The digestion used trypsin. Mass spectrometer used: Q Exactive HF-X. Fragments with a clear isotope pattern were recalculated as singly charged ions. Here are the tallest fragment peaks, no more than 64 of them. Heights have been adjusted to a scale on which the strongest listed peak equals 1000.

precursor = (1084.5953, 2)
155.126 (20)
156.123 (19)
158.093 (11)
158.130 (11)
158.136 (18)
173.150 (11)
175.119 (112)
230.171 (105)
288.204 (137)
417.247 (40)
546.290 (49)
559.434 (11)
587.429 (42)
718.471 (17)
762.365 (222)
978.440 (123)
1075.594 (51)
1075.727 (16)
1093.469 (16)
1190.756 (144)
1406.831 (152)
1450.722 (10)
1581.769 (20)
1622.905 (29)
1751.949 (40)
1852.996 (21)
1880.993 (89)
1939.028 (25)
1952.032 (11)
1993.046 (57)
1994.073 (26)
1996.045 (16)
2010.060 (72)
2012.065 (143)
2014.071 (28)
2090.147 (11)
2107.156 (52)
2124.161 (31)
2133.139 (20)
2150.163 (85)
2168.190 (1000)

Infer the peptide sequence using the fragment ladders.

The precursor is at m/z 1084.5953, its charge is 2+, and its neutral mass is 2167.176 Da.

From the C-terminus, the y series, with water plus one proton (19.018) as its origin:
y1 175.119: +156.101 = R
y2 288.204: +113.085 = L/I
y3 417.247: +129.043 = E
y4 546.290: +129.043 = E
y6 762.365: +216.075 = a gap (could be D + T, or E + S, in either order)
y8 978.440: +216.075 = a gap (could be D + T, or E + S, in either order)
y9 1093.469: +115.029 = D
y10 1450.722: +357.253 = K(+229.16)
y11 1581.769: +131.047 = M
Remainder from the last y ion to MH+: 586.41 = K(+229.16) with the terminal +229.16

b ions, from the N-terminus, starting at a proton (1.007):
b1 587.429: +586.422 = K(+229.16) with the terminal +229.16
b2 718.471: +131.042 = M
b3 1075.727: +357.256 = K(+229.16)
b4 1190.756: +115.029 = D
b6 1406.831: +216.075 = a gap (could be D + T, or E + S, in either order)
b8 1622.905: +216.074 = a gap (could be D + T, or E + S, in either order)
b9 1751.949: +129.044 = E
b10 1880.993: +129.044 = E
b11 1994.073: +113.080 = L/I
End of the b ladder to MH+ - H2O: 156.10 = R

These steps get as far as [TMT6plex]-K[TMT6plex]MK[TMT6plex]D[gap 216.075][gap 216.074]EELR, leaving the gaps open. Each L may be isoleucine.

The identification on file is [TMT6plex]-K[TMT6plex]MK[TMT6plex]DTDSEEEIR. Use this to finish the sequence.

The gap of 216.075 is TD, calculated 216.075.
The gap of 216.074 is SE, calculated 216.075.
Total: 2167.176 Da calculated, 2167.176 Da from the precursor.

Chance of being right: 99%
Ions assigned:
- 2168.19: p
- 762.37: y6
- 1406.83: b6
- 1190.76: b4
- 288.20: y2
- 978.44: y8
- 175.12: y1
- 230.17: whole tag
- 1880.99: b10
- 1075.59: p-H2O(2+)
- 546.29: y4
- 587.43: b1
- 417.25: y3
- 1751.95: b9
- 1622.91: b8
- 1994.07: b11
- 1853.00: a10
- 1581.77: y11
- 718.47: b2
- 1093.47: y9
- 1075.73: b3
- 158.09: y1-NH3
- 559.43: a1
- 1450.72: y10